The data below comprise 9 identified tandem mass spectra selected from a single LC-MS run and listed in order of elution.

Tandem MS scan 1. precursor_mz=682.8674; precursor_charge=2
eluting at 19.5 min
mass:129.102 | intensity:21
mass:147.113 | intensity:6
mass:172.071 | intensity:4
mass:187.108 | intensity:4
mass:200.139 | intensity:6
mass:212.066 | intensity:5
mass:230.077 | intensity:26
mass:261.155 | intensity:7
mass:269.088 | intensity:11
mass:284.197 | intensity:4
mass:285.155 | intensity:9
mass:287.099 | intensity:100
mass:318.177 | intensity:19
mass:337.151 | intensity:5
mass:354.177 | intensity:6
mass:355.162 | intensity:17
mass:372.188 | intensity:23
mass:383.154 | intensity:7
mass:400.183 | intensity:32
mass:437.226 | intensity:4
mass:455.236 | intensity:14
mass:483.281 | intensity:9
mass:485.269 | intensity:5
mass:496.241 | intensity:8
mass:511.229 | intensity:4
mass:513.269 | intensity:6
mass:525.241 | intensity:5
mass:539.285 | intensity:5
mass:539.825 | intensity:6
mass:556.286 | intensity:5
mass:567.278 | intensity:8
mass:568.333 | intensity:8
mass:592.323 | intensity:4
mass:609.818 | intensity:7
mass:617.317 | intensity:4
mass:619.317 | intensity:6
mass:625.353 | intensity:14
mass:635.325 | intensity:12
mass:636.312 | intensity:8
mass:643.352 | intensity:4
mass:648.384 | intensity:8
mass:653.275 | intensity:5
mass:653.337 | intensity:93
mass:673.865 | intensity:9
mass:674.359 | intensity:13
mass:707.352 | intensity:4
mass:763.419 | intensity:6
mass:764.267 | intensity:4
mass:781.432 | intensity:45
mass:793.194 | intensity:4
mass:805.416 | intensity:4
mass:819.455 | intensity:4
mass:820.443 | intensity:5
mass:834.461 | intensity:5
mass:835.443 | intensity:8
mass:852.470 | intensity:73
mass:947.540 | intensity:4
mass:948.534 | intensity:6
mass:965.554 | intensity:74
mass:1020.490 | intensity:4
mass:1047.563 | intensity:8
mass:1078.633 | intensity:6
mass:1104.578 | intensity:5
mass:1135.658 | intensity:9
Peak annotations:
147.113  y1
261.155  y2
318.177  y3
455.236  y4
556.286  y5
653.337  y6
781.432  y7
852.470  y8
965.554  y9
483.281  y9++
1078.633  y10
539.825  y10++
1135.658  y11
568.333  y11++
625.353  y12++
230.077  b2
287.099  b3
400.183  b4
513.269  b5
1047.563  b10
1104.578  b11
609.818  b12++
129.102  y1-H2O
437.226  y4-H2O
635.325  y6-H2O
636.312  y6-NH3
763.419  y7-H2O
834.461  y8-H2O
835.443  y8-NH3
947.540  y9-H2O
948.534  y9-NH3
212.066  b2-H2O
269.088  b3-H2O
383.154  b4-NH3
496.241  b5-NH3
567.278  b6-NH3
372.188  a4
485.269  a5
673.865  precursor-H2O++
674.359  precursor-NH3++
172.071  internal-NG
200.139  internal-AK
284.197  internal-GLL
285.155  internal-NGL
Best hit: DNGLLAKPTHGNK
Confidence: 99%

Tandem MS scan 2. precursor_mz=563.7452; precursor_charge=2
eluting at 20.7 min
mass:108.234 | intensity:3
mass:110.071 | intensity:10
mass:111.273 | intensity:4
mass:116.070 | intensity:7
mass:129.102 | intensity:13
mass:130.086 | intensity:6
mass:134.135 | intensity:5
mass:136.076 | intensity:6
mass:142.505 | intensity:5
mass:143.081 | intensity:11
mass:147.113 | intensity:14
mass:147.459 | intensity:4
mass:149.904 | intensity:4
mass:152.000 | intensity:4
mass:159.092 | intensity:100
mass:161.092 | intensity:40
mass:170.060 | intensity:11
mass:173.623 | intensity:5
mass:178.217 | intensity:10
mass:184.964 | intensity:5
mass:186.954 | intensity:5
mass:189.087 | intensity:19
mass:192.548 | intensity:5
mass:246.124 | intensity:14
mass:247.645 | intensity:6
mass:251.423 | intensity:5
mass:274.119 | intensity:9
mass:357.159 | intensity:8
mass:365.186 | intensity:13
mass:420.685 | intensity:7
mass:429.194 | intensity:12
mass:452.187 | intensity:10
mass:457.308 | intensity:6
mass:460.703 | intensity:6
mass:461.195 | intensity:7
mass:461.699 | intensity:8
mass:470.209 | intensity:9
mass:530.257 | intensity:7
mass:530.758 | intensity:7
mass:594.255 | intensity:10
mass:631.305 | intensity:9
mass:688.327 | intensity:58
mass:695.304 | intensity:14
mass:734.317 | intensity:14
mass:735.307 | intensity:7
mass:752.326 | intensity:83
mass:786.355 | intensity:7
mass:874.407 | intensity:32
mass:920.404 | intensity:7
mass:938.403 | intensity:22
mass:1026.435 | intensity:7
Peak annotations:
147.113  y1
365.186  y3
594.255  y5
695.304  y6
752.326  y7
938.403  y8
189.087  b2
129.102  y1-H2O
130.086  y1-NH3
530.257  y5-CH4SO
631.305  y6-CH4SO
688.327  y7-CH4SO
734.317  y7-H2O
874.407  y8-CH4SO
460.703  y8-H2O++
461.195  y8-NH3++
357.159  b3-H2O
161.092  a2
246.124  internal-SW-CO
274.119  internal-SW
159.092  imm W
461.699  y8-NH3++ M+1
Best hit: TSWGTNDAM(ox)K
Confidence: 99%

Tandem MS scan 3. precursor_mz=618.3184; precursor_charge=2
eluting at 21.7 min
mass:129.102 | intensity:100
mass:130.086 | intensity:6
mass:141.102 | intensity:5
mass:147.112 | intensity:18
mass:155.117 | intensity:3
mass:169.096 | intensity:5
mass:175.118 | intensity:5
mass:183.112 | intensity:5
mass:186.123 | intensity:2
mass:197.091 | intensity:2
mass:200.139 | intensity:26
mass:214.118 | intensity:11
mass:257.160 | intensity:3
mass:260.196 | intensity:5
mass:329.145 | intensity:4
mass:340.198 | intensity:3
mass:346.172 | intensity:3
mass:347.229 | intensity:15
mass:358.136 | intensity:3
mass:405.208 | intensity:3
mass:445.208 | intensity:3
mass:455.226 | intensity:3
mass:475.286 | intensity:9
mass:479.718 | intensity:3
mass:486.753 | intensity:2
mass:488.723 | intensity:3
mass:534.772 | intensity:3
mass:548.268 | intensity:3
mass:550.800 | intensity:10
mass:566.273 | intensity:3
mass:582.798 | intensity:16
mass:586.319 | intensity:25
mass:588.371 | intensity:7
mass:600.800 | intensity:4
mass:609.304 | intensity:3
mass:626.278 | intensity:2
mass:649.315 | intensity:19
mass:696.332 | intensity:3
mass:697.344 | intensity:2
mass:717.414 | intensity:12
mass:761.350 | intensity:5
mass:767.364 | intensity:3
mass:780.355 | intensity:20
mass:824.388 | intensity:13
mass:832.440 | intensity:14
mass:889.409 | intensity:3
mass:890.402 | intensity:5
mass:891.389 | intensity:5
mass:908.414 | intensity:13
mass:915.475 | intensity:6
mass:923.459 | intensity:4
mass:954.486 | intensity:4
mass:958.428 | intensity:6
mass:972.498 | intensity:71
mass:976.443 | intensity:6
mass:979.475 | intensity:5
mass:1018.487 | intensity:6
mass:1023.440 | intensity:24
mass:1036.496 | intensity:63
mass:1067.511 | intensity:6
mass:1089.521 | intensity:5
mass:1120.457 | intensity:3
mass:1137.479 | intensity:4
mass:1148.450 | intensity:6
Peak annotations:
147.112  y1
260.196  y2
347.229  y3
475.286  y4
588.371  y5
717.414  y6
832.440  y7
979.475  y8
1036.496  y9
582.798  y10++
200.139  b2
257.160  b3
761.350  b7
889.409  b8
445.208  b8++
976.443  b9
488.723  b9++
1089.521  b10
129.102  y1-H2O
130.086  y1-NH3
915.475  y8-CH4SO
972.498  y9-CH4SO
1018.487  y9-H2O
550.800  y10-CH4SO++
183.112  b2-NH3
340.198  b4-CH4SO
455.226  b5-CH4SO
958.428  b9-H2O
479.718  b9-H2O++
586.319  precursor-CH4SO++
Best hit: AKGM(ox)DELQSLK
Confidence: 99%
Further peaks fit a co-eluting peptide: APGSVGASSYPSR/2 at m/z 618.30, with b2 169.096, y1 175.118, y6 696.332, y7 767.364, y8 824.388, y9 923.459, y11 1067.511

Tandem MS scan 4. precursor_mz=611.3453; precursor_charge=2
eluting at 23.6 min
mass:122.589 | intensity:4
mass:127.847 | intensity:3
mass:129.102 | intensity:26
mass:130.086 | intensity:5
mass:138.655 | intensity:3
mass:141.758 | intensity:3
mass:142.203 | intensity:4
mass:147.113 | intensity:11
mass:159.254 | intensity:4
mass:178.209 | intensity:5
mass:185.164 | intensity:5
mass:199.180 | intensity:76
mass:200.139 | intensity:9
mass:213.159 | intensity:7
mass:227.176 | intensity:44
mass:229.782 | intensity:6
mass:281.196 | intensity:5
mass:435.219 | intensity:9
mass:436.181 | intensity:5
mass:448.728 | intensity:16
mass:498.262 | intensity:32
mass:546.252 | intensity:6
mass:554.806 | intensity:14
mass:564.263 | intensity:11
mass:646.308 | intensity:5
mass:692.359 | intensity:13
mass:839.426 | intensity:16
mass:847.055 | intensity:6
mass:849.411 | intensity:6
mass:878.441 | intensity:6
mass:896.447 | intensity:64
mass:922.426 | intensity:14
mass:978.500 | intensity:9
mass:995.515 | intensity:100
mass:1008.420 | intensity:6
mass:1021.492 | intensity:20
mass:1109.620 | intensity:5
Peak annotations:
147.113  y1
435.219  y4
564.263  y5
692.359  y6
839.426  y7
896.447  y8
448.728  y8++
995.515  y9
498.262  y9++
554.806  y10++
227.176  b2
129.102  y1-H2O
130.086  y1-NH3
546.252  y5-H2O
878.441  y8-H2O
199.180  a2
185.164  internal-IV-CO
213.159  internal-IV
Best hit: IIVGFKENSSK
Confidence: 99%

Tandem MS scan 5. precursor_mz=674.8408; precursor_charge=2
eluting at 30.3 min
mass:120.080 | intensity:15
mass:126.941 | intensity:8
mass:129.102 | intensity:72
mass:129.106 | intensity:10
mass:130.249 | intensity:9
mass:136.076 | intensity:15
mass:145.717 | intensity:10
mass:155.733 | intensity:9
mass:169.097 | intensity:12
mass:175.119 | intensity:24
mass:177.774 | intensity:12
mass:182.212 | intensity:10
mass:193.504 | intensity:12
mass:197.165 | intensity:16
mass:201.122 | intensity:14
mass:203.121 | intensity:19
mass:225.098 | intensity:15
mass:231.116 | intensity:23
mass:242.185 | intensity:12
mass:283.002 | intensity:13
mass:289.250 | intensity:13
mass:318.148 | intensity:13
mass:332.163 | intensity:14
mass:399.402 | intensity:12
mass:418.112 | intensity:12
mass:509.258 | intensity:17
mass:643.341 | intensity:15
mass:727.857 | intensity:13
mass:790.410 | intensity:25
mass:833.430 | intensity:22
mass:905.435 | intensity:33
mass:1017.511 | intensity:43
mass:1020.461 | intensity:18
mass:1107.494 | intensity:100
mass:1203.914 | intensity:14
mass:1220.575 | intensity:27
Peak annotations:
175.119  y1
643.341  y5
790.410  y6
905.435  y7
1020.461  y8
1107.494  y9
1220.575  y10
242.185  b2
120.080  imm F
Best hit: KISDDFPELER
Confidence: 99%

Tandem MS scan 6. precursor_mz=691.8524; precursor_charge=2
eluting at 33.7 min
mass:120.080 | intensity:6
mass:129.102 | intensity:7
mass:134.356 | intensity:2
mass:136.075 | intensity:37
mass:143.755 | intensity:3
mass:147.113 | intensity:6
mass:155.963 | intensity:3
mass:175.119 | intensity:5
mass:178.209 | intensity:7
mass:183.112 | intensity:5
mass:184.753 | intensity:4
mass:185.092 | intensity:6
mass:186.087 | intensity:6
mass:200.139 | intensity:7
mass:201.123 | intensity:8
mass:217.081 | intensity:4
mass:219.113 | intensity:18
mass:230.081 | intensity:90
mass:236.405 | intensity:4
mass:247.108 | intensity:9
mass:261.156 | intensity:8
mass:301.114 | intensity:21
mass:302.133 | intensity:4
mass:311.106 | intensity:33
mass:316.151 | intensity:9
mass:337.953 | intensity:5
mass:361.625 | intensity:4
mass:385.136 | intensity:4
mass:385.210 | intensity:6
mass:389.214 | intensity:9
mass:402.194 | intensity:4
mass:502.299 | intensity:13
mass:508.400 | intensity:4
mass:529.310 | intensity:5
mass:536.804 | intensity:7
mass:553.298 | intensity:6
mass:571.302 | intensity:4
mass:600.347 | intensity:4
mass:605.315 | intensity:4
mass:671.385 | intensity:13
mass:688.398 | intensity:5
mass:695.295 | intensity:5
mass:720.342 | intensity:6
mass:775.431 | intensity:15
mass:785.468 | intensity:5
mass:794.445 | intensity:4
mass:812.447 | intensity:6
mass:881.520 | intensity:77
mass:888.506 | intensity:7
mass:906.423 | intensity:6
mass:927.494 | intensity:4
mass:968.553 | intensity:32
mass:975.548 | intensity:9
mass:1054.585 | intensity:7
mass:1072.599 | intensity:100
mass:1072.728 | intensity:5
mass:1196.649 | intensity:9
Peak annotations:
147.113  y1
261.156  y2
389.214  y3
502.299  y4
688.398  y6
775.431  y7
888.506  y8
975.548  y9
1072.599  y10
536.804  y10++
311.106  b2
129.102  y1-H2O
1054.585  y10-H2O
247.108  b2-CH4SO
385.210  internal-PSLS
136.075  imm Y
Best hit: YM(ox)PSLSSVLQNK
Confidence: 99%
Further peaks fit a co-eluting peptide: GQDLSPIAASPVAR/2 at m/z 691.37, with y1 175.119, b2 186.087, b3 301.114, y5 529.310, y6 600.347, y7 671.385, y9 881.520, y10 968.553

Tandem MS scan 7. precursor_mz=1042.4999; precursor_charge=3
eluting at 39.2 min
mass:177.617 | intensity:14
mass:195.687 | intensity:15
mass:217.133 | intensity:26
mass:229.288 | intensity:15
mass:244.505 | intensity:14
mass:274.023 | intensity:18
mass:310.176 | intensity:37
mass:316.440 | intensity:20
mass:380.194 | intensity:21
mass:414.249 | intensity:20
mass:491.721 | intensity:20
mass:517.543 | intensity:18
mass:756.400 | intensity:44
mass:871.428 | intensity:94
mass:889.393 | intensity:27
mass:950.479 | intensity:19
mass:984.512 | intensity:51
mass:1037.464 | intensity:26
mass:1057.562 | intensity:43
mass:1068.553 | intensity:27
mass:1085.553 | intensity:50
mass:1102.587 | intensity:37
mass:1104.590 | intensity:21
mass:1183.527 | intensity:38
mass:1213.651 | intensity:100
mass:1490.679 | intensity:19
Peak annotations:
310.176  y2
889.393  y7
1183.527  y9
414.249  b4
756.400  b7
871.428  b8
984.512  b9
1085.553  b10
1213.651  b11
1057.562  a10
Best hit: VGTRLNDDLTKPFQNDQFFFSSEEYK
Confidence: 90%

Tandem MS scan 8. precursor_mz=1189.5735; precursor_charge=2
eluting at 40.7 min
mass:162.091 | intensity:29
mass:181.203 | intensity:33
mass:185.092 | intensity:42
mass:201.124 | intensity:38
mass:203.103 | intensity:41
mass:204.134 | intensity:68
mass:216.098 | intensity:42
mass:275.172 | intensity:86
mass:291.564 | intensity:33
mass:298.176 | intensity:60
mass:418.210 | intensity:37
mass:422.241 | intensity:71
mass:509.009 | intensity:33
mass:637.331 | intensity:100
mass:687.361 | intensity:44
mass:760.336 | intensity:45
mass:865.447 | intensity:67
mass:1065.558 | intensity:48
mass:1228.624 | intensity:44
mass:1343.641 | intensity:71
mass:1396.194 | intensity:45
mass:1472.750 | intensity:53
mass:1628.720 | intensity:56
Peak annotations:
204.134  y2
275.172  y3
422.241  y4
637.331  y6
865.447  y8
1065.558  y10
1228.624  y11
1343.641  y12
203.103  b2
760.336  b7
1628.720  b14
185.092  b2-H2O
298.176  b3-H2O
201.124  internal-TV
216.098  internal-SQ
Best hit: TTIEDAEFKDYTVDISQFAGK
Confidence: 99%

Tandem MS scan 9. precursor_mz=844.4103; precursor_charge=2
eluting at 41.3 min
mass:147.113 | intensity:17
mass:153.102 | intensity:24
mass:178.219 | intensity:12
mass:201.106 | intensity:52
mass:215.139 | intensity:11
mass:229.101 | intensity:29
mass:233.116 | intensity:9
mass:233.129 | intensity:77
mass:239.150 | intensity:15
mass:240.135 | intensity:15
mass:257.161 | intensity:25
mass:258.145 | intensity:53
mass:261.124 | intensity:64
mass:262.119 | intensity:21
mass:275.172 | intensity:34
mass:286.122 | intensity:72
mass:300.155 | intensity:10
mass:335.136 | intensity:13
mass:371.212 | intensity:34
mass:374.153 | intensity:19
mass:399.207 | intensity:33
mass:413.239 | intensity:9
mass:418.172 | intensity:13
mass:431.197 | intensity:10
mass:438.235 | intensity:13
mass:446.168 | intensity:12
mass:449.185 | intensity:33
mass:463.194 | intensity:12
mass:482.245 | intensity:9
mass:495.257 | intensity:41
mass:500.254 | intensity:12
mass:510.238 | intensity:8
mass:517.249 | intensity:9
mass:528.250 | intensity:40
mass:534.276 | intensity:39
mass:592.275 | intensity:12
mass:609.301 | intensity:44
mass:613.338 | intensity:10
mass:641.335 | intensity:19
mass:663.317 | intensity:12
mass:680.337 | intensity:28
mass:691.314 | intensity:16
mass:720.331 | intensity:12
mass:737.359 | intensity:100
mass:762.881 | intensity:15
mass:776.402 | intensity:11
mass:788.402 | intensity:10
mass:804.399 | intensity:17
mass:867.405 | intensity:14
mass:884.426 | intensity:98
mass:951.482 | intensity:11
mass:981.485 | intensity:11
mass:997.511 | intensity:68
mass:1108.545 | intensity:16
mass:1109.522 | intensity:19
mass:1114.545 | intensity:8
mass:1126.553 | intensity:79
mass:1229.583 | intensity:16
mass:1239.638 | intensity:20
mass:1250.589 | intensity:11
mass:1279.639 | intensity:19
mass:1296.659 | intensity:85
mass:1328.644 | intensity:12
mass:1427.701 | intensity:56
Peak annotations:
147.113  y1
275.172  y2
438.235  y3
495.257  y4
609.301  y5
680.337  y6
737.359  y7
884.426  y8
997.511  y9
1126.553  y10
1239.638  y11
1296.659  y12
1427.701  y13
762.881  y14++
261.124  b2
449.185  b4
691.314  b6
804.399  b7
1250.589  b12
257.161  y2-H2O
258.145  y2-NH3
592.275  y5-NH3
663.317  y6-NH3
720.331  y7-NH3
867.405  y8-NH3
1108.545  y10-H2O
1109.522  y10-NH3
1279.639  y12-NH3
374.153  b3-H2O
233.129  a2
776.402  a7
201.106  internal-PM-CO
229.101  internal-PM
286.122  internal-PMG
300.155  internal-GLE
335.136  internal-NGY
399.207  internal-PMGL
413.239  internal-GLEL
431.197  internal-MGLE
463.194  internal-NGYQ
528.250  internal-PMGLE
641.335  internal-PMGLEL
Best hit: YPMGLELFGANGYQK
Confidence: 99%

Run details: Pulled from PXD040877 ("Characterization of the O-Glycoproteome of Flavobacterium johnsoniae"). This one is from Flavobacterium johnsoniae UW101. Sample conditions: strain: UW101; extract: SDS-PAGE gel bands, trypsin digest. The digesting enzyme was trypsin. The instrument was Orbitrap Fusion Lumos.